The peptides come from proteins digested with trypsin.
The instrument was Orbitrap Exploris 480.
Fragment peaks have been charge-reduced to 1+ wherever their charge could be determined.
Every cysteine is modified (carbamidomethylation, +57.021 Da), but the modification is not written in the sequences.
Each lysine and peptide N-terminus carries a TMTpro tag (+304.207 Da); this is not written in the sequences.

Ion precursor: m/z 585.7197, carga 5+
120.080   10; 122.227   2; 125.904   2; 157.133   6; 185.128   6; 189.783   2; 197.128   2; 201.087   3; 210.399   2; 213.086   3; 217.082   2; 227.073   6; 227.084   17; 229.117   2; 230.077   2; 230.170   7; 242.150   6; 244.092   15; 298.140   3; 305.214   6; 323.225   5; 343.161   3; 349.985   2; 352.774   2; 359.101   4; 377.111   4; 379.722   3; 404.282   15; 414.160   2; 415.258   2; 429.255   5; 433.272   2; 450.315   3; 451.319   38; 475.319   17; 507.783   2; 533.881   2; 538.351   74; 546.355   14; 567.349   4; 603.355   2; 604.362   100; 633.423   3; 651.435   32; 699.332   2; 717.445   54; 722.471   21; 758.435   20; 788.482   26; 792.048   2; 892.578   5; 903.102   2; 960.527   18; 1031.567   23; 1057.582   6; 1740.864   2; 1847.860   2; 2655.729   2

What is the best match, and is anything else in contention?
#1 VAELAGDAIDNIVCSEAGLALSK (90%)

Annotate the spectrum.
157.133	int(LA-CO)
185.128	int(LA)
201.087	int(AE)
217.082	int(SE)
229.117	int(ID)
230.077	int(DN)
242.150	int(LAG)
244.092	int(AGD)
305.214	intact tag
343.161	int(IDN)
359.101	int(CSE-H2O)
377.111	int(CSE)
404.282	b(1)
451.319	y(1)
475.319	b(2)
538.351	y(2)
604.362	b(3)
633.423	y(3)-H2O
651.435	y(3)
717.445	b(4)
722.471	y(4)
788.482	b(5)
892.578	y(6)
960.527	b(7)
1031.567	b(8)

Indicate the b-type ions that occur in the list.
b1, b2, b3, b4, b5, b7 and b8.

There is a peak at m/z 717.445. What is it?
That's b(4) at m/z 717.445, in other words the first 4 residues (VAEL), charge 1+.

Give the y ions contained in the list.
y1, y2, y3, y4 and y6.

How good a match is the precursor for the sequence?
theoretical_mz=585.7237; error=-6.8 ppm.